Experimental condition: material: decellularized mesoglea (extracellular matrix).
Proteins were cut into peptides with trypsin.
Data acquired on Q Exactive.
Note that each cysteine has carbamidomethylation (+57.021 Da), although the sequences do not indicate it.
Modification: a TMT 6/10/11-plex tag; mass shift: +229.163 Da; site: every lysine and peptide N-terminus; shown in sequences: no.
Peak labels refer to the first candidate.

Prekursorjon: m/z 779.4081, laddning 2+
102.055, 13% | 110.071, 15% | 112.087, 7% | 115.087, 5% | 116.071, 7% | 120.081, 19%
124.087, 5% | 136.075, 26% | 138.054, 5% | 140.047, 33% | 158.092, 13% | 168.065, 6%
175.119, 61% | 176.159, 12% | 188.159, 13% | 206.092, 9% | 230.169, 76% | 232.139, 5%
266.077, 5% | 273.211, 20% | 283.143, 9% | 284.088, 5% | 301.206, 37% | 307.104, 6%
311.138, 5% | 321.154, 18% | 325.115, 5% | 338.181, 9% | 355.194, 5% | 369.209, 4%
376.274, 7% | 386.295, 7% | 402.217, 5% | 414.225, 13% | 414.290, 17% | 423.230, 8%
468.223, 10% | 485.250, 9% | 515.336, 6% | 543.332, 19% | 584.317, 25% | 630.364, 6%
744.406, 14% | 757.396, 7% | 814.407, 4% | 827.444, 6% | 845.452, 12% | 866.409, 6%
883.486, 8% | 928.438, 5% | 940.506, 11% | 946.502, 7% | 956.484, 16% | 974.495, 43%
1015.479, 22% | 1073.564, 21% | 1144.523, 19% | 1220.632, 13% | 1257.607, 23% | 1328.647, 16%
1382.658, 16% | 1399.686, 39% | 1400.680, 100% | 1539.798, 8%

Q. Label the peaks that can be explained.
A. immonium E at 102.055; immonium R-NH3 at 112.087; immonium F at 120.081; immonium Y at 136.075; y1-NH3 at 158.092; y1 at 175.119; tag ion at 230.169; a1 at 273.211; internal FY-CO at 283.143; b1 at 301.206; internal FY at 311.138; y2-NH3 at 321.154; y2 at 338.181; a2 at 386.295; b2 at 414.290; y3-NH3 at 468.223; y3 at 485.250; a3 at 515.336; b3 at 543.332; y4 at 584.317; b4 at 630.364; b5 at 744.406; y6 at 814.407; b6-H2O at 827.444; b6 at 845.452; a7 at 946.502; b7-H2O at 956.484; b7 at 974.495; y8 at 1015.479; b8 at 1073.564; y9 at 1144.523; b9 at 1220.632; y10 at 1257.607

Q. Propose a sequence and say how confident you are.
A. ALESNTEVFYR
Reliability: 99%

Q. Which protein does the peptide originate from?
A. Virilizer N-terminal domain-containing protein (NEMVEDRAFT_v1g205936, A7S2V5), residues 1495 to 1505.

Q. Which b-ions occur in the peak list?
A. b1, b2, b3, b4, b5, b6, b7, b8 and b9.

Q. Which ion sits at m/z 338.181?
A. m/z 338.181 represents y2, namely the last 2 residues (YR), charge 1+.